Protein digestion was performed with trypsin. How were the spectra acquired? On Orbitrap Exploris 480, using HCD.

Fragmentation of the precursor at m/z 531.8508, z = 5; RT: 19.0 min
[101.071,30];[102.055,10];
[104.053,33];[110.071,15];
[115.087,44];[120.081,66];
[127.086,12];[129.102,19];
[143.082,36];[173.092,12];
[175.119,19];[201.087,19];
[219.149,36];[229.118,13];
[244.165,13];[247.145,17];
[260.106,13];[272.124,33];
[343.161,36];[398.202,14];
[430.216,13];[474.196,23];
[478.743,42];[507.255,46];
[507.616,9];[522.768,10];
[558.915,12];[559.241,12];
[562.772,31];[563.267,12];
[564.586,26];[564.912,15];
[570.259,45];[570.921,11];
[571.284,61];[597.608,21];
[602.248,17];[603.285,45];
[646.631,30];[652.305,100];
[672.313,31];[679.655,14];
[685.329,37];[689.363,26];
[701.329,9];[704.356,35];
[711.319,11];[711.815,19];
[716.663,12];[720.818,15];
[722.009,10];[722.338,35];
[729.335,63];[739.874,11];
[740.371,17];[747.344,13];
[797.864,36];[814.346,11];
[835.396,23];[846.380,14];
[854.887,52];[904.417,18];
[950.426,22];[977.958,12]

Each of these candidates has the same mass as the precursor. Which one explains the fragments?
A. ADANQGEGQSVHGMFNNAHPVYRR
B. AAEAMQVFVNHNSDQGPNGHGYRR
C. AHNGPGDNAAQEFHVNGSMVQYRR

The answer is B, AAEAMQVFVNHNSDQGPNGHGYRR.

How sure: 99%
What each peak is: 652.31 is y17^3; 120.08 is imm F; 729.34 is y13^2; 571.28 is y10^2; 854.89 is y15^2; 507.26 is y9^2; 603.29 is y16^3; 570.26 is y15^3; 115.09 is a2; 478.74 is y8^2; 685.33 is y18^3; 219.15 is int VF-CO; 797.86 is y14^2; 343.16 is b4; 143.08 is b2; 272.12 is b3; 104.05 is imm M; 672.31 is y12^2; 562.77 is y10-NH3^2; 101.07 is imm Q; 175.12 is y1; 201.09 is int AE; 904.42 is y16^2; 247.15 is int VF; 110.07 is imm H; 720.82 is y13-NH3^2; 846.38 is y15-NH3^2; 260.11 is int MQ; 430.22 is y7^2; 173.09 is int AE-CO; 977.96 is y17^2; 102.06 is imm E; 701.33 is b7